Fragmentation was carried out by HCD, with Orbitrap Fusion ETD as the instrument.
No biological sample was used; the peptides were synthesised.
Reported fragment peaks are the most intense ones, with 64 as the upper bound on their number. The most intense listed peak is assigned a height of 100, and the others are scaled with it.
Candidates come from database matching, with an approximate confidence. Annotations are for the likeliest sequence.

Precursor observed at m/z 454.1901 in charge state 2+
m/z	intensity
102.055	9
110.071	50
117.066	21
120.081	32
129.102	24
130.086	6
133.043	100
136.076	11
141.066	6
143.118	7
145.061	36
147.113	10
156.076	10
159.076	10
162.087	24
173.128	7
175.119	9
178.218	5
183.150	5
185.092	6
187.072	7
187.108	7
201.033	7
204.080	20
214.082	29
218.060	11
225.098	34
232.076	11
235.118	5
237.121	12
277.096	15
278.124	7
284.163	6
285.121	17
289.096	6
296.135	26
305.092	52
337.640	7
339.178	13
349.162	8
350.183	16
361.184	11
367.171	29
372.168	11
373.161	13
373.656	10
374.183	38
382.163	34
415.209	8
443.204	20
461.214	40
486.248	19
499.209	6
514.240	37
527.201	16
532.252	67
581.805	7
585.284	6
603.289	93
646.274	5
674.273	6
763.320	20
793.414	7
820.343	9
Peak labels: 237.121 = y2 +FA, 374.183 = y3 +H, 461.214 = y4 +S, 532.252 = y5 +A, 603.289 = y6 +A, 763.320 = y7 +C(cam), 382.163 = y7^2, 820.343 = y8 +G, 145.061 = b2 +SG, 305.092 = b3 +C(cam), 443.204 = y4-18, 514.240 = y5-18, 585.284 = y6-18, 373.161 = y7-18^2, 117.066 = a2, 277.096 = a3, 141.066 = AS-18 internal, 159.076 = AS internal, 204.080 = C(cam)A-28 internal, 218.060 = GC(cam) internal, 225.098 = SH internal, 232.076 = C(cam)A internal, 278.124 = ASH-18 internal, 289.096 = GC(cam)A internal, 296.135 = ASH internal, 367.171 = AASH internal, 372.168 = SHF internal, 110.071 = immonium H, 120.081 = immonium F, 133.043 = immonium C(cam), 373.656 = y7-18^2 isotope
Peptide: SGC(cam)AASHFA
Est. probability: 0.99
Could also be: nothing close
Modifications: carbamidomethylation on C3 | Elemental formula: C37H54N12O13S | Share of listed intensity explained: 72% | Peptide ends: one end was not made by the enzyme | Residues whose order the peaks leave open: F8-A9